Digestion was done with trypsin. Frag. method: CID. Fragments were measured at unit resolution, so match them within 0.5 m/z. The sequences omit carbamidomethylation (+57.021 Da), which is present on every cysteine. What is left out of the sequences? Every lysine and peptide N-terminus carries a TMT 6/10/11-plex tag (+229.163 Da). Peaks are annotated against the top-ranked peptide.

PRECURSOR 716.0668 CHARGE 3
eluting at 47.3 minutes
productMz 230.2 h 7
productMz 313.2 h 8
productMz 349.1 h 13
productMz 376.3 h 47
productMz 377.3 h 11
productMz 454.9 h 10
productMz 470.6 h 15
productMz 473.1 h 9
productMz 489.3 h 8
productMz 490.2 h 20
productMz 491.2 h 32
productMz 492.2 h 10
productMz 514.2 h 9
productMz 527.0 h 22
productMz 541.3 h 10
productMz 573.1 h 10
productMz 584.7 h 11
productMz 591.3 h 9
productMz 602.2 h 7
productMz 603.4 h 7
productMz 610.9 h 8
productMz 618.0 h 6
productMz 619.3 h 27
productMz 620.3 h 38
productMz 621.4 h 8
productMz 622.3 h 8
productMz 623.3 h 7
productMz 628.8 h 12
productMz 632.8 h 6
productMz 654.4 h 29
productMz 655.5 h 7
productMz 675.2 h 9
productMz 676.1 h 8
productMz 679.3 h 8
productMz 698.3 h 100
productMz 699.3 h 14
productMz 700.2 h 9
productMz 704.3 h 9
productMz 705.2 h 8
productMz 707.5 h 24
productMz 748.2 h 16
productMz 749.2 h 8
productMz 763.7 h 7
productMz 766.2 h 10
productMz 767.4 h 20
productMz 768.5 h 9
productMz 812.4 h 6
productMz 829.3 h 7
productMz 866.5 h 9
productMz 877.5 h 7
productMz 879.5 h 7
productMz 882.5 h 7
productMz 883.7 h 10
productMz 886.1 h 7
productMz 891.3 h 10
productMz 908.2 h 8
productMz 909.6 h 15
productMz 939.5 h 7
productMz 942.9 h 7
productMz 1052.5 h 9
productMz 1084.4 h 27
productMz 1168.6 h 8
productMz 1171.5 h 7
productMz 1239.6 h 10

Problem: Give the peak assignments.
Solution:
376.3,y1
491.2,y2
619.3,y3
748.2,y4
908.2,y5
490.2,y6^2
632.8,y9^2
541.3,b3
654.4,b4
767.4,b5
882.5,b6
939.5,b7
1052.5,b8
527.0,b8^2
620.3,b10^2
886.1,b14^2
473.1,y2-18
602.2,y3-17
891.3,y5-17
610.9,b10-18^2
377.3,y1 isotope
492.2,y2 isotope
655.5,b4 isotope
749.2,y4 isotope
768.5,b5 isotope

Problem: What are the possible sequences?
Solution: LVVIIDGLDACEQDK 0.99

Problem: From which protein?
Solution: Kinase D-interacting substrate of 220 kDa (KIDINS220, Q9ULH0), residues 769 to 783.